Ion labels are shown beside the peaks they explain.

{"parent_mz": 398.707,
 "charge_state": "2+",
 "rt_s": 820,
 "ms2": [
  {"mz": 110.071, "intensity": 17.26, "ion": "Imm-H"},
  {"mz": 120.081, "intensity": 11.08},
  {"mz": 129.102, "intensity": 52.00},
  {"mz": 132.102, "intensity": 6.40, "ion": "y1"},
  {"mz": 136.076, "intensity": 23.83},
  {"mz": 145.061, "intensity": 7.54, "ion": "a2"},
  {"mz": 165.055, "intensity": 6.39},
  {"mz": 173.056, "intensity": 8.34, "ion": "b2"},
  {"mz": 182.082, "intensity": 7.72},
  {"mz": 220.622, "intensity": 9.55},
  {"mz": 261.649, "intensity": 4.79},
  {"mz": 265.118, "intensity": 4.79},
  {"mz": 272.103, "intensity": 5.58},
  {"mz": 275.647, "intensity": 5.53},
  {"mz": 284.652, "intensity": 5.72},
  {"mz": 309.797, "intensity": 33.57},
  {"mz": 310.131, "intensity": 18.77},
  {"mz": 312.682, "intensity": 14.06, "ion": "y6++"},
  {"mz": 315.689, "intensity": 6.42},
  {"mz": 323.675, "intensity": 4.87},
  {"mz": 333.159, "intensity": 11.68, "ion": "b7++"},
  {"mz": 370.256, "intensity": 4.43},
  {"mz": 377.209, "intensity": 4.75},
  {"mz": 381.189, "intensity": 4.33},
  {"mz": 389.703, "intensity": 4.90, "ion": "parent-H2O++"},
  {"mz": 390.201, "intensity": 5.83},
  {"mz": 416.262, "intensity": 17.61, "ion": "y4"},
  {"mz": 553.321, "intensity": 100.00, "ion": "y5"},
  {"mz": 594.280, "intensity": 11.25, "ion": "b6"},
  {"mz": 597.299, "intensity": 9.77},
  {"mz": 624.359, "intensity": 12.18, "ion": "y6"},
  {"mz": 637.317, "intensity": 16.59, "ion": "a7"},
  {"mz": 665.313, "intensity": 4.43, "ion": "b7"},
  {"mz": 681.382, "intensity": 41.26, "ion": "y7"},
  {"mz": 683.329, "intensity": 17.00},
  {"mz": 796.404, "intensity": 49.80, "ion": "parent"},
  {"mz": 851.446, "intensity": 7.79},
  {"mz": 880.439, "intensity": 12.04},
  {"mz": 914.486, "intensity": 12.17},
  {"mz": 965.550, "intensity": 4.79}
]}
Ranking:
#1 DGAHRGAL, 99%
Modified residues: none
Chemical formula: C32H53N13O11
Calculated monoisotopic mass: 795.3987 Da
Cleavages seen: 6 of 7
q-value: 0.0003
Order not shown by the fragments: R5-G6

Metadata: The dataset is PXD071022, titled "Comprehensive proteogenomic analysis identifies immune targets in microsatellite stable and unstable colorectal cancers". organism=Homo sapiens. HLA class I immunopeptidomics of primary colorectal tumours was combined with matched RNA-seq. The aim was to find tumour-associated and aberrantly expressed tumour-specific antigens, and to test whether microsatellite-stable tumours are antigen poor compared with microsatellite-unstable ones. Each tumour gave one immunoprecipitation, injected twice. Frozen tumour tissue was homogenised and lysed in CHAPS. MHC I complexes were immunoprecipitated with W6/32, eluted with acid and peptides desalted on C18 stage tips. Runs used a nanoLC Aurora 25 cm C18 column with a 106 min gradient on an Orbitrap Ascend in DDA mode. Measurement was carried out with no protease digestion. The data come from Orbitrap Ascend.